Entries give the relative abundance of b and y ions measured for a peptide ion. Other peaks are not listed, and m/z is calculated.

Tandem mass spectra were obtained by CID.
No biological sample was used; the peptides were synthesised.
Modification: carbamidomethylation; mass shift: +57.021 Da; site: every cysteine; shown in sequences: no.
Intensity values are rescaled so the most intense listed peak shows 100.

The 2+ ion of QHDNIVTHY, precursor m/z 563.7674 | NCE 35
182.081 23 y_1
248.101 10 b_4 2+
260.132 2 y_4 2+
266.125 8 b_2
319.140 27 y_2
381.152 4 b_3
420.188 60 y_3
473.230 73 b_8 2+
495.195 2 b_4
499.738 21 y_8 2+
519.256 100 y_4
608.279 6 b_5
632.340 15 y_5
707.347 10 b_6
746.383 21 y_6
808.395 6 b_7
861.410 60 y_7
945.454 31 b_8

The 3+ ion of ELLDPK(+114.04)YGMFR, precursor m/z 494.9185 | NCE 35
175.119 1 y_1
227.118 1 y_3 2+
243.134 2 b_2
255.628 6 y_4 2+
322.187 10 y_2
337.160 25 y_5 2+
356.218 1 b_3
405.721 2 b_6 2+
453.228 57 y_3
458.229 5 y_6 2+
471.245 9 b_4
506.755 100 y_7 2+
510.249 48 y_4
515.764 2 b_8 2+
564.269 39 y_8 2+
568.298 3 b_5
620.811 14 y_9 2+
673.313 29 y_5
1012.503 2 y_7

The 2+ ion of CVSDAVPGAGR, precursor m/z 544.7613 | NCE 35
232.140 16 y_2
260.106 13 b_2
347.138 5 b_3
360.199 3 y_4
457.252 100 y_5
462.165 7 b_4
533.202 11 b_5
556.320 16 y_6
627.357 8 y_7
632.271 52 b_6
729.324 1 b_7
742.384 7 y_8
829.416 45 y_9
857.382 4 b_9

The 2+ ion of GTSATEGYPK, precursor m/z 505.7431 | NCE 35
159.076 8 b_2
244.166 65 y_2
317.146 8 b_4
407.229 23 y_3
418.193 100 b_5
426.709 65 y_8 2+
464.250 31 y_4
547.236 12 b_6
593.293 27 y_5
604.257 12 b_7
694.341 62 y_6
765.378 23 y_7
767.321 65 b_8
852.410 77 y_8

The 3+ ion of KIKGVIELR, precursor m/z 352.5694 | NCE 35
175.119 7 y_1
242.186 5 b_2
263.689 5 b_5 2+
265.668 38 y_4 2+
288.203 49 y_2
315.203 1 y_5 2+
320.231 10 b_6 2+
343.713 3 y_6 2+
370.281 8 b_3
384.753 4 b_7 2+
407.761 21 y_7 2+
417.246 100 y_3
427.303 3 b_4
441.295 1 b_8 2+
464.303 86 y_8 2+
526.371 8 b_5
530.330 29 y_4
639.455 3 b_6
686.420 12 y_6

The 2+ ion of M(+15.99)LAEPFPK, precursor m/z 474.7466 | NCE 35
244.166 10 y_2
261.127 30 b_2
332.164 18 b_3
391.234 2 y_3
461.206 17 b_4
488.287 32 y_4
617.329 28 y_5
688.366 100 y_6
705.328 10 b_6
801.451 6 y_7
802.380 3 b_7

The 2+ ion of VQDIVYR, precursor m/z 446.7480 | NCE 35
175.119 4 y_1
228.134 32 b_2
338.182 9 y_2
343.161 13 b_3
397.214 13 y_6 2+
437.251 29 y_3
456.245 3 b_4
550.335 14 y_4
555.314 3 b_5
665.362 100 y_5
718.377 2 b_6
793.420 4 y_6

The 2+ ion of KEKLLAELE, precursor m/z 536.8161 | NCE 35
250.166 2 b_4 2+
258.145 8 b_2
261.145 56 y_2
306.708 2 b_5 2+
342.226 8 b_6 2+
386.240 14 b_3
390.187 38 y_3
406.747 15 b_7 2+
408.247 3 y_7 2+
461.224 62 y_4
463.289 100 b_8 2+
472.769 44 y_8 2+
499.324 36 b_4
574.308 9 y_5
612.408 50 b_5
683.445 42 b_6
687.392 15 y_6
812.488 87 b_7
815.487 21 y_7
925.572 40 b_8
944.530 36 y_8